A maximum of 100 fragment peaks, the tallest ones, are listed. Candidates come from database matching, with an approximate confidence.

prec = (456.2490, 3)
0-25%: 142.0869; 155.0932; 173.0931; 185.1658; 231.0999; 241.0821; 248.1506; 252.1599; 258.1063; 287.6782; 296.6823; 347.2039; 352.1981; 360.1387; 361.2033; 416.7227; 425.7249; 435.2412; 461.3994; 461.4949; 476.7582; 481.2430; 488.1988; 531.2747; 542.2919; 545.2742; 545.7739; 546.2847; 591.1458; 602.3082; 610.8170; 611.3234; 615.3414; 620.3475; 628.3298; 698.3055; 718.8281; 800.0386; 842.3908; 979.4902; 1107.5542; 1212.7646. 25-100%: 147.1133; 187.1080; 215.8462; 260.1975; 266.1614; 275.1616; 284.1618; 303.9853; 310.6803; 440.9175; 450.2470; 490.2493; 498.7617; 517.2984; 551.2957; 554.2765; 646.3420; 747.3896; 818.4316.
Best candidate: HKPK[Carboxymethyl]ATEEQLK, medium
Assigned peaks: {"147.11": "y1+", "173.09": "internal-AT", "231.10": "internal-TE", "248.15": "b2-H2O+", "260.20": "y2+", "266.16": "b2+", "275.16": "b4++", "284.16": "internal-PK[Carboxymethyl]", "310.68": "b5++", "352.20": "b6-H2O++", "360.14": "internal-TEE", "361.20": "b6++", "416.72": "b7-H2O++", "425.72": "b7++", "450.25": "p-H2O+++", "481.24": "b8-H2O++", "488.20": "internal-TEEQ", "490.25": "b8++", "517.30": "y4+", "542.29": "y9-H2O++", "545.27": "b9-H2O++", "545.77": "b9-H2O++ iso1", "551.30": "y9++", "554.28": "b9++", "602.31": "b10-NH3++", "610.82": "b10++", "611.32": "b10++ iso1", "615.34": "y10++", "620.35": "b5+", "628.33": "y5-H2O+", "646.34": "y5+", "747.39": "y6+", "818.43": "y7+", "979.49": "b8+", "1107.55": "b9+"}

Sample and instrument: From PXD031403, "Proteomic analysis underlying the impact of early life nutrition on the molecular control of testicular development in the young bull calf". The sample is from Bos taurus. Sample conditions: material: testes parenchyma. Digestion protease: trypsin. Instrument: Q Exactive; fragmentation: HCD.